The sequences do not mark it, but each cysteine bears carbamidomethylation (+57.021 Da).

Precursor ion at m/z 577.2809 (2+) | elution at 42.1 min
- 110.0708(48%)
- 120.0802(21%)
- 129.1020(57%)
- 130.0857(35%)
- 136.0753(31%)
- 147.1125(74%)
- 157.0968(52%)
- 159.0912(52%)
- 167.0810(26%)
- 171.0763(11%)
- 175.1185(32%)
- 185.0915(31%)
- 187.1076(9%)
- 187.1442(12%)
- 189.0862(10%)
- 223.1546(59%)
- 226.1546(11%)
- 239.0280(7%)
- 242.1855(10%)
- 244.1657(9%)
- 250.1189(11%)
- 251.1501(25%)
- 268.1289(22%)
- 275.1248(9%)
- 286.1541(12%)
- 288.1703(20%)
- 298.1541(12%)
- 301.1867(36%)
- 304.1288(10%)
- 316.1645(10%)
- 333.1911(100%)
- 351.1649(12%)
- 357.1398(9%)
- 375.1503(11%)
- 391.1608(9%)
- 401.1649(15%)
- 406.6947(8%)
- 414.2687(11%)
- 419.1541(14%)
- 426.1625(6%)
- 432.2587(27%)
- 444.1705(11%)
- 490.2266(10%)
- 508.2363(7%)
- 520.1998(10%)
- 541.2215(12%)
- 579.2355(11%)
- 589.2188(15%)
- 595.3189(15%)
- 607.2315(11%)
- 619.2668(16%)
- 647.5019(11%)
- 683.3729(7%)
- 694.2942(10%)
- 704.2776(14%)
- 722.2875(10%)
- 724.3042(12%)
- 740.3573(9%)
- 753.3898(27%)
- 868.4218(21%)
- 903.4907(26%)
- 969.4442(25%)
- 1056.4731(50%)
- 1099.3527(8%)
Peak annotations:
y1-H2O	129.1020
y1-NH3	130.0857
imm. Y	136.0753
y1	147.1125
a2	157.0968
imm. W	159.0912
b2-H2O	167.0810
int(ST-H2O)	171.0763
b2	185.0915
int(ST)	189.0862
b3-H2O	268.1289
int(VW)	286.1541
y2-NH3	316.1645
y2	333.1911
int(TDGT)	375.1503
b4	401.1649
y3	432.2587
b6-H2O	541.2215
y4	595.3189
y6	753.3898
y7	868.4218
What it could be:
1. PSTDGTYVWK (99%)
PTMs: none
Mass error: +1.8 ppm
Protein's organism: Homo sapiens
Order not shown by the fragments: P1-S2, G5-T6

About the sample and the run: Sample: Homo sapiens. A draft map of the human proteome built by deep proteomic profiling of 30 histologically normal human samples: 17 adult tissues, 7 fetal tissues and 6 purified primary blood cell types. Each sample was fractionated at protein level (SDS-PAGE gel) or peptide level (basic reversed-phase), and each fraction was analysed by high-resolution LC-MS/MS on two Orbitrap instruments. Conditions of this sample: clinical group: histologically normal; time: adult; material: ovary; extract: basic reversed-phase peptide fractionation; method: basic reversed-phase fractionation, LTQ Orbitrap Elite; fraction: 20. Frag. method: HCD.